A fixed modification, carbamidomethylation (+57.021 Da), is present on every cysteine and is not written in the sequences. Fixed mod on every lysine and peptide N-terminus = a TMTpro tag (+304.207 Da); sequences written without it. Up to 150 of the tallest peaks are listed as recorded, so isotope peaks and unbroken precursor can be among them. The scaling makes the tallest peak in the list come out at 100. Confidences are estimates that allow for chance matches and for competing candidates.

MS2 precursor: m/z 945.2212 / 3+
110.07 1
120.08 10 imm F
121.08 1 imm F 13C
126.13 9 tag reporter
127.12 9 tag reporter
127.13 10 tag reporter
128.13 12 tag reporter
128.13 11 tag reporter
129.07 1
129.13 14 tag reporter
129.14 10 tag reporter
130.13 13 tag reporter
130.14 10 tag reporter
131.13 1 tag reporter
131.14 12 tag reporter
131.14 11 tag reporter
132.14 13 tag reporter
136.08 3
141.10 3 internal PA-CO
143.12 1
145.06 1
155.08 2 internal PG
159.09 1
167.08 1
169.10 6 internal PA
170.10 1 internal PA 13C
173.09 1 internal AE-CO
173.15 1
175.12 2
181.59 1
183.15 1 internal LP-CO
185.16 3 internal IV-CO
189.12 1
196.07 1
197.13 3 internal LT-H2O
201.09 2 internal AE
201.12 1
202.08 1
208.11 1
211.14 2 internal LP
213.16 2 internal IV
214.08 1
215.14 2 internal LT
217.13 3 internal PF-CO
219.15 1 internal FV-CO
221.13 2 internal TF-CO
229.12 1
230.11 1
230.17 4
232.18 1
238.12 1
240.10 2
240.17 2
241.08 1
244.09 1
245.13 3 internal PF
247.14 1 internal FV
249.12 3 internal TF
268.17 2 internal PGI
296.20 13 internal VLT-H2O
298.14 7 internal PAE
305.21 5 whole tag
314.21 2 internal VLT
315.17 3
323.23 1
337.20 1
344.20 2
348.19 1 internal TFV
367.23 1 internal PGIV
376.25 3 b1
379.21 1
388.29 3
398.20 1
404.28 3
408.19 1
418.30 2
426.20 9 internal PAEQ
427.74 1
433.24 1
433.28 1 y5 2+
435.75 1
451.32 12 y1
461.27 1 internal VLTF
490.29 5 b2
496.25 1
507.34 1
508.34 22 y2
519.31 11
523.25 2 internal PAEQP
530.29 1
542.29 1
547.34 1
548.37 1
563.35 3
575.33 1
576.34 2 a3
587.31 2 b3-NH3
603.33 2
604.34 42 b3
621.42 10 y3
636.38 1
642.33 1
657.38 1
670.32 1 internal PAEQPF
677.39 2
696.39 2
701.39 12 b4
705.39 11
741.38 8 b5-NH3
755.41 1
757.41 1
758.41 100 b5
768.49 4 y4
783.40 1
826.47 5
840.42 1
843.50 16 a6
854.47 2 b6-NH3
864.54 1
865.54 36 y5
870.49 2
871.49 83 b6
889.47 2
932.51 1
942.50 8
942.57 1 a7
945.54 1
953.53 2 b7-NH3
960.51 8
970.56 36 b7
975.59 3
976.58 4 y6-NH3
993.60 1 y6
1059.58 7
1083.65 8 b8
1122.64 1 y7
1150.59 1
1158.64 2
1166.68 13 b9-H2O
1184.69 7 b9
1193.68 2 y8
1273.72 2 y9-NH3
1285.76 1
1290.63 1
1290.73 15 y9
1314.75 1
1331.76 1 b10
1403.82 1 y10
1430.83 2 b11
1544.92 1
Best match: ANNPGIVLTFVLPAEQPFLGK
Probability correct: 99%
Modified residues: only the fixed ones
Monoisotopic mass: 2832.6399 Da
Share of listed intensity explained: 83%
Protein: Probable ATP-dependent RNA helicase DDX56 (Ddx56, Q9D0R4)
Protein positions: 379-399
Species: Mus musculus
Precursor neutral mass: 2832.642 Da

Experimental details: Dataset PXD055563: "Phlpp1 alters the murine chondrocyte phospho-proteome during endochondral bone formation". Sample: Mus musculus. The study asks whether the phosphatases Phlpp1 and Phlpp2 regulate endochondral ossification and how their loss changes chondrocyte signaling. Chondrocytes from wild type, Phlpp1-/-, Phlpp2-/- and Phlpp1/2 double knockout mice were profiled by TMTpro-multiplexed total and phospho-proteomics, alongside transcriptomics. Experimental condition: material: chondrocytes; extract: total protein (unenriched); fraction: 08. The protein sample was treated with trypsin for digestion. Instrument = Orbitrap Fusion Lumos.